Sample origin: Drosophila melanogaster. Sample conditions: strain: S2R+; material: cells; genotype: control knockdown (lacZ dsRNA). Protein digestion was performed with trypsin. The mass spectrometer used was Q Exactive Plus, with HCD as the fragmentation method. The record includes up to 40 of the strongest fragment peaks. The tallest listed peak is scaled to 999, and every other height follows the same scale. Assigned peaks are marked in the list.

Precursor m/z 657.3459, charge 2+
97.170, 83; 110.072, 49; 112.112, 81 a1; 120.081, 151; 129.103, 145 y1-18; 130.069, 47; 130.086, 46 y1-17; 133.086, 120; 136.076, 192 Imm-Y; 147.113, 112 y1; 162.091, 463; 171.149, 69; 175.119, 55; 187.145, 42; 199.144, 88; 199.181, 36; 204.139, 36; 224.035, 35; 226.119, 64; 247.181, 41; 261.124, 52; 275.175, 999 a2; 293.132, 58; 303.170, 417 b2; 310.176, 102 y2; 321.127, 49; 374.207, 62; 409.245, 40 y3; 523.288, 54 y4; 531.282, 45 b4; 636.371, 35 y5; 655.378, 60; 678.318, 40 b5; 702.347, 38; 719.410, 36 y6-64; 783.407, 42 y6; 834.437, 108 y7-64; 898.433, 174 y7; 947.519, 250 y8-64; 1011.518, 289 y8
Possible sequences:
#1 [Delta:H(2)C(2)]-IYLDM[Oxidation]LNVYK, probability 85%
PTMs: an acetaldehyde adduct on the N-terminus and oxidation on M5
Monoisotopic mass: 1312.6737 Da
Precursor mass error: +2.7 ppm
Backbone bonds with an ion: 8 of 9
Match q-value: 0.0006
From protein: Exportin-1 (emb, Q9TVM2)
Protein positions: 705-714
Organism: Drosophila melanogaster
Precursor neutral mass: 1312.677 Da